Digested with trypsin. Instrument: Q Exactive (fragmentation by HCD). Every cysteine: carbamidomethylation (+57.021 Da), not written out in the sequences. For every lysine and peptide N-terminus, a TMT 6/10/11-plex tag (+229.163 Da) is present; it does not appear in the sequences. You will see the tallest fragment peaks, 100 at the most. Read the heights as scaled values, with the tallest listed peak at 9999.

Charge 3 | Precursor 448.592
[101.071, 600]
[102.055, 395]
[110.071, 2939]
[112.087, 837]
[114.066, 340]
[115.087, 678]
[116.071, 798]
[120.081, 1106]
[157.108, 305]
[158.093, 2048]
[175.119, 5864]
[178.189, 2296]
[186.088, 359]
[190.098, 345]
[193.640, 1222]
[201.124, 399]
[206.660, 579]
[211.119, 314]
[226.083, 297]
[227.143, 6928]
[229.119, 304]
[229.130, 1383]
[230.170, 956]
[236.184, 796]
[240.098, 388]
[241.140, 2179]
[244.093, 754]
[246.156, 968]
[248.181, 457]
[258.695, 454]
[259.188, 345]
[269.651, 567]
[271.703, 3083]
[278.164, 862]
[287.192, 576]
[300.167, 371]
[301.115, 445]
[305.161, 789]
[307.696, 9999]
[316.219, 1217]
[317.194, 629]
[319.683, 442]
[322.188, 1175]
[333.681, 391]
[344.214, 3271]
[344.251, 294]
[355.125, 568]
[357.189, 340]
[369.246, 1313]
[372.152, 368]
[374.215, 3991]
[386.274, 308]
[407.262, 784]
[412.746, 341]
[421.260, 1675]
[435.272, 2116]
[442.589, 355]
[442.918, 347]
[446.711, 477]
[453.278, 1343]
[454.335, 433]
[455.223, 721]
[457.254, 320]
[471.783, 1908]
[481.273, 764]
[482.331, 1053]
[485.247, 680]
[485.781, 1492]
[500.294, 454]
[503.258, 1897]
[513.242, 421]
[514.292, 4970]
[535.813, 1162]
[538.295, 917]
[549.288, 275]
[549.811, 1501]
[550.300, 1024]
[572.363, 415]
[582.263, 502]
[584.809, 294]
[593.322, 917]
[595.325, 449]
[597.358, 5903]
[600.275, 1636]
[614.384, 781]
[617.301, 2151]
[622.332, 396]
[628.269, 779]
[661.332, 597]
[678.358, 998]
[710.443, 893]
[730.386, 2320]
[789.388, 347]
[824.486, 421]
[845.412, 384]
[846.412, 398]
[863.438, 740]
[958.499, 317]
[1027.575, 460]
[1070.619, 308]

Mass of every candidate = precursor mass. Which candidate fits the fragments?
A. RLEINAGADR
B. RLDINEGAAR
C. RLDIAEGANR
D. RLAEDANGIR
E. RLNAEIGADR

Option: B; peptide: RLDINEGAAR.

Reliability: confident
Assigned peaks: 102.06 -> immonium E; 112.09 -> immonium R-NH3; 157.11 -> y1-H2O; 158.09 -> y1-NH3; 175.12 -> y1; 193.64 -> b1^2; 201.12 -> int(LD-CO); 226.08 -> int(NE-H2O); 229.12 -> int(LD); 229.13 -> y2-NH3; 230.17 -> whole tag; 244.09 -> int(NE); 246.16 -> y2; 300.17 -> y3-NH3; 301.12 -> int(NEG); 307.70 -> b3^2; 317.19 -> y3; 357.19 -> y4-NH3; 372.15 -> int(NEGA); 374.22 -> y4; 386.27 -> b1; 412.75 -> b5-NH3^2; 421.26 -> b5^2; 442.59 -> precursor-H2O^3; 442.92 -> precursor-NH3^3; 482.33 -> b2-NH3; 485.25 -> y5-H2O; 485.78 -> b6^2; 503.26 -> y5; 514.29 -> b7^2; 549.81 -> b8^2; 597.36 -> b3-NH3; 600.28 -> y6-NH3; 614.38 -> b3; 617.30 -> y6; 710.44 -> b4-NH3; 730.39 -> y7; 824.49 -> b5-NH3; 845.41 -> y8; 846.41 -> y8 13C; 958.50 -> y9; 1027.58 -> b7